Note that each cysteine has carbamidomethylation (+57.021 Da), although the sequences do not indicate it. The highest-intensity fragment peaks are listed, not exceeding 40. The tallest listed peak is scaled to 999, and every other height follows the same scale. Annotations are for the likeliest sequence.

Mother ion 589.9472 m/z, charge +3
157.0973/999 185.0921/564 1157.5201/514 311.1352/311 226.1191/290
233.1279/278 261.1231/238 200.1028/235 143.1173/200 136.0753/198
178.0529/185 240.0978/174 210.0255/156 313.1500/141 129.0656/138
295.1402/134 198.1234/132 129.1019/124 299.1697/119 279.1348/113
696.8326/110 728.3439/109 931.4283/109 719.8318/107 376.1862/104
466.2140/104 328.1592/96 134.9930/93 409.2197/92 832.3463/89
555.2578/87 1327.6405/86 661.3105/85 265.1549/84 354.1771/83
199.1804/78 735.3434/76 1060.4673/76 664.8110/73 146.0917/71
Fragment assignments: -
Proposed peptide: no peptide assigned
Precursor neutral mass: 1766.820 Da

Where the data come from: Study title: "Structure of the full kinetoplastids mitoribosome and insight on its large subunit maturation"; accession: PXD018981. Organisms in this study: Leishmania tarentolae and Trypanosoma cruzi cruzi. Cleaved with trypsin. MS instrument: Q Exactive | fragmentation: HCD.